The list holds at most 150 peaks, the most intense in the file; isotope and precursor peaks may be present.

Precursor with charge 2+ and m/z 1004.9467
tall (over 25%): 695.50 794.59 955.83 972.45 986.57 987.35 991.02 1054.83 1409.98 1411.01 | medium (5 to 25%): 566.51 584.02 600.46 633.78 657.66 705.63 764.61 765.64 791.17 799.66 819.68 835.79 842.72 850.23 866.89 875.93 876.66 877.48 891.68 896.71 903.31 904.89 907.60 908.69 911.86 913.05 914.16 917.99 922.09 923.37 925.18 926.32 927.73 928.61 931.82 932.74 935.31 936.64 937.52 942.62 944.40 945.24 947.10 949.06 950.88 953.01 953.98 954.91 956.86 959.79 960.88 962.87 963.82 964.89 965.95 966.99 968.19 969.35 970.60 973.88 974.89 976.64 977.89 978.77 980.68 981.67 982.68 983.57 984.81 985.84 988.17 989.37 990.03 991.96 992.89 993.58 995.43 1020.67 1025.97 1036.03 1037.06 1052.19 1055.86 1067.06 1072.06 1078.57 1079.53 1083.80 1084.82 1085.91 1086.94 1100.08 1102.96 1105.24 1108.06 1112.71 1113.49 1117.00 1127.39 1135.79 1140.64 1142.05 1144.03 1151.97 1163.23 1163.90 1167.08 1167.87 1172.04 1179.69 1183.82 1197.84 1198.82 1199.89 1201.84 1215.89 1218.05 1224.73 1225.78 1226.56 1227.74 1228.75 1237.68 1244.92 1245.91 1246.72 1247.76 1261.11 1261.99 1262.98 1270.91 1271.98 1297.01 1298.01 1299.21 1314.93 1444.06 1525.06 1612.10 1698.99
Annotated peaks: {"566.51": "y4", "600.46": "b5", "695.50": "y5", "794.59": "y6", "907.60": "y7", "908.69": "y7 isotope", "937.52": "b8-H2O", "1054.83": "y8", "1055.86": "y8 isotope", "1183.82": "y9", "1297.01": "b11-H2O", "1314.93": "b11", "1409.98": "y11", "1411.01": "y11 isotope", "1525.06": "y12", "1612.10": "y13", "1698.99": "y14"}
Plausible peptides:
1. YFSSDPEEFLVEDFER - 0.99
Modified residues: none
Formula: C92H125N19O32
Theoretical neutral mass: 2007.8738 Da
Mass error: +2.5 ppm
Intensity explained: 18%
Bond coverage: 10 of 15
Observed mass: 2007.879 Da
Order not shown by the fragments: Y1-F2, P6-E7, D13-R16

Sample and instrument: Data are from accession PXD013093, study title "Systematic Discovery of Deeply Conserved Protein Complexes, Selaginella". Organism: Selaginella moellendorffii. The sample: run type: fraction series; material: green tissue; extract: native protein extract, size exclusion chromatography; fraction: SEC fraction 20. The digest was prepared with trypsin. Instrument | Orbitrap Fusion Lumos. Expect fragment mass errors of up to 0.5 m/z.